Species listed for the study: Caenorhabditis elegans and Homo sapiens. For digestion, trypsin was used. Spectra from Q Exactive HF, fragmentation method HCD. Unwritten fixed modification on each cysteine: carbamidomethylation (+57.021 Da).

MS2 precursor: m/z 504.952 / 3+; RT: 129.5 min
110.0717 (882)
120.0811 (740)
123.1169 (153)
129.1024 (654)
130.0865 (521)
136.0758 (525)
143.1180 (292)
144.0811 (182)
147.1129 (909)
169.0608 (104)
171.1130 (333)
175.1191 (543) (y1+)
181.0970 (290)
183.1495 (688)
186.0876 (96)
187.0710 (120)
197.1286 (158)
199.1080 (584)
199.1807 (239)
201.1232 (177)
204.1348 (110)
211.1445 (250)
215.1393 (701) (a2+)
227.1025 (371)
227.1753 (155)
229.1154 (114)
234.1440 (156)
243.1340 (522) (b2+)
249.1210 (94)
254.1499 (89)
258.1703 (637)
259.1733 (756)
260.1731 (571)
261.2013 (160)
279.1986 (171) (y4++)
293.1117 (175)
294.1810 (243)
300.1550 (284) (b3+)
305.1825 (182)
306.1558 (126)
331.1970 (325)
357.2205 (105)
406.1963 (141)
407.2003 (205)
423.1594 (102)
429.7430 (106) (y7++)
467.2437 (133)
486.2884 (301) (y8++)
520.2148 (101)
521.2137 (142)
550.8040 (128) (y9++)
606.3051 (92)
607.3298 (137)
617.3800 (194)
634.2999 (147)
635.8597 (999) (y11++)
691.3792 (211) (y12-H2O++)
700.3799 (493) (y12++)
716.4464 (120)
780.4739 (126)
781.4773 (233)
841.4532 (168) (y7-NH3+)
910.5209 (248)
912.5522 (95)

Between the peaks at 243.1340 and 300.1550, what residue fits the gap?
They sit 57.0210 apart, and that matches glycine (G) (residue mass 57.0215).

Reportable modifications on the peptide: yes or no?
Nope.

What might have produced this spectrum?
IEGLELGEDILRR [0.99]

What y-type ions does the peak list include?
y1, y4, y7, y8, y9, y11 and y12.

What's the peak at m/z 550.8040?
The peak at m/z 550.8040 is assigned to y9++, which represents the last 9 residues (ELGEDILRR), charge 2+.

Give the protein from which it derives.
Calponin-like protein clik-2 (clik-2, Q09936, Caenorhabditis elegans), residues 192 to 204.

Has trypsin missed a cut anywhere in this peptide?
Missed after R12; count 1.